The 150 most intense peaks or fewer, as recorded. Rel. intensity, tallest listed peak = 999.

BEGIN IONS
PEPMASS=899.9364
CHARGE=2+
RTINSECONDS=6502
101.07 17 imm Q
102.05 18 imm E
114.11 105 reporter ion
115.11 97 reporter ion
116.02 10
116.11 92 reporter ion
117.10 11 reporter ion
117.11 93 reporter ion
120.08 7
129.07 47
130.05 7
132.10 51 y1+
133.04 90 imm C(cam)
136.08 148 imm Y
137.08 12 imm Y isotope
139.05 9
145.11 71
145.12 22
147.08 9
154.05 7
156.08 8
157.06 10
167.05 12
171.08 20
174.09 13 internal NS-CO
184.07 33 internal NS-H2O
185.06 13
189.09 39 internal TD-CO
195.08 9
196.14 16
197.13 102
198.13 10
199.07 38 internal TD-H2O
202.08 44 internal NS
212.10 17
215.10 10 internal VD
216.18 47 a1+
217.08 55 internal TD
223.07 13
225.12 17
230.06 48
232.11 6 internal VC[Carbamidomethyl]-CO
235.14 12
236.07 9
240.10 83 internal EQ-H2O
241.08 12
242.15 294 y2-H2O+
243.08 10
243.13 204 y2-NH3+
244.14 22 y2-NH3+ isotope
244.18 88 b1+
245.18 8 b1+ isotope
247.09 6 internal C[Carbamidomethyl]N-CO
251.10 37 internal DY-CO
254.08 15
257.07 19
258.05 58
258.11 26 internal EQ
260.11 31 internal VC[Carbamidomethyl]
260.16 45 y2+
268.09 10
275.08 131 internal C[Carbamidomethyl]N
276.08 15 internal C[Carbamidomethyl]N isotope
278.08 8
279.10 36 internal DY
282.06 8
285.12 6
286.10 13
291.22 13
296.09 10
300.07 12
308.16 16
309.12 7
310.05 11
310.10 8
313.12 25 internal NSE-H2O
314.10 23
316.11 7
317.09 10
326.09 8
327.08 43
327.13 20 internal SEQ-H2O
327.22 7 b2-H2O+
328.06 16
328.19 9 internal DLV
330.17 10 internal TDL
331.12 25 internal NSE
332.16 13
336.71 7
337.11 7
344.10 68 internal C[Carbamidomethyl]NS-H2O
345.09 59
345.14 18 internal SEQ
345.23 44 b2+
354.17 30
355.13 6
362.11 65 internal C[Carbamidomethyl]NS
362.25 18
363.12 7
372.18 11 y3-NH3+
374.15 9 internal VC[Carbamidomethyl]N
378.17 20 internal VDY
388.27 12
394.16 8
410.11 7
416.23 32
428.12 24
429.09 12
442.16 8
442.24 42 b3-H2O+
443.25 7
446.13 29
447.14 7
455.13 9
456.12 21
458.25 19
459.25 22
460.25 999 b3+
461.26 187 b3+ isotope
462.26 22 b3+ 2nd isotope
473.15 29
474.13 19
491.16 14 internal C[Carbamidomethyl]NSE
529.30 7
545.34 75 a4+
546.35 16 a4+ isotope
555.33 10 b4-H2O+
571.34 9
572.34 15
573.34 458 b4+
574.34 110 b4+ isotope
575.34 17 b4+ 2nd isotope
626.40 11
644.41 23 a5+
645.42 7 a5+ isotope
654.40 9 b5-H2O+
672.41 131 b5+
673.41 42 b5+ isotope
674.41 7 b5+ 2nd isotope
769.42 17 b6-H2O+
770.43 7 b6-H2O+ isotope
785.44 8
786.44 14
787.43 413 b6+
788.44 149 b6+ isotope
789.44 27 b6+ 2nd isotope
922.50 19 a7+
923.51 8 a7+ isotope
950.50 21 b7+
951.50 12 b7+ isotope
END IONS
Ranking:
  [iTRAQ4plex]-VTDLVDYVC[Carbamidomethyl]NSEQL, very high, 99%
Molecular formula: C74[13C]3H123N18[15N]O28S | Precursor error: +0.3 ppm | Explained intensity: 80% | Backbone bonds with an ion: 9 of 13

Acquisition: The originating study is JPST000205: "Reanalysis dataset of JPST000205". The sample was prepared from Homo sapiens. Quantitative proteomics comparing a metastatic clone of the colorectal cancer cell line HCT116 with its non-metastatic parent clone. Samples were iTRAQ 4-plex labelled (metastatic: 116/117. Sample conditions: strain: HCT116; material: cells; health: colorectal cancer; itraq mix: metastatic clone (116, 117) vs non-metastatic parent clone (114, 115). The enzyme used for digestion was trypsin. Note that the instrument was LTQ Orbitrap Velos.